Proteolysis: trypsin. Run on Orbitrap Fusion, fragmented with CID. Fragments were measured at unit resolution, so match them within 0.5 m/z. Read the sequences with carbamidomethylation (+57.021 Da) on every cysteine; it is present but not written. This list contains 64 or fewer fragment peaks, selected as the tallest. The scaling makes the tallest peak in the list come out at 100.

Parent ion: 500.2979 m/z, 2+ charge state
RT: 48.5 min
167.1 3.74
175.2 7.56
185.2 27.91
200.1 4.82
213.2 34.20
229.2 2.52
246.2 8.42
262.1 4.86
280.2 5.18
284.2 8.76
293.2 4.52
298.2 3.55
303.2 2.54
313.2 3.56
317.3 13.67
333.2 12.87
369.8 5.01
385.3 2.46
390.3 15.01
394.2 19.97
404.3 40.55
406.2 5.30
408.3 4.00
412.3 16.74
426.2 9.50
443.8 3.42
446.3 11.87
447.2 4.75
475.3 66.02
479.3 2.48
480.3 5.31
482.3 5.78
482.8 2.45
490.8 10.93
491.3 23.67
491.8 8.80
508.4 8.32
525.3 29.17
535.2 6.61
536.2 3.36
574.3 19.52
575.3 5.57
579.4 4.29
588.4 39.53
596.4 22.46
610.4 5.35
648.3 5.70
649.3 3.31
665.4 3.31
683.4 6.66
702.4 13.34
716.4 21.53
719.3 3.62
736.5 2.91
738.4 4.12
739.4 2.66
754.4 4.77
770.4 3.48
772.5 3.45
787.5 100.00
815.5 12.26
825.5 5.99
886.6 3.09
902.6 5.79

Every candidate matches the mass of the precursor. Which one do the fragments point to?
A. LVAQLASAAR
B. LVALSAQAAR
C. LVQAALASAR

The answer is A. Matching the b and y ions to the spectrum gives 19 for A, 13 for B and 15 for C.

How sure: firm, 99%
Assigned peaks:
787.5,y8
475.3,y5
404.3,y4
588.4,y6
213.2,b2
525.3,b5
185.2,a2
491.3,parent-H2O++
596.4,b6
716.4,y7
394.2,b4-H2O or y8++
412.3,b4
317.3,y3
284.2,b3
246.2,y2
508.4,b5-NH3
175.2,y1
683.4,b7
825.5,b9
754.4,b8
579.4,b6-NH3
770.4,y8-NH3
443.8,y9++
665.4,b7-H2O
886.6,y9
736.5,b8-H2O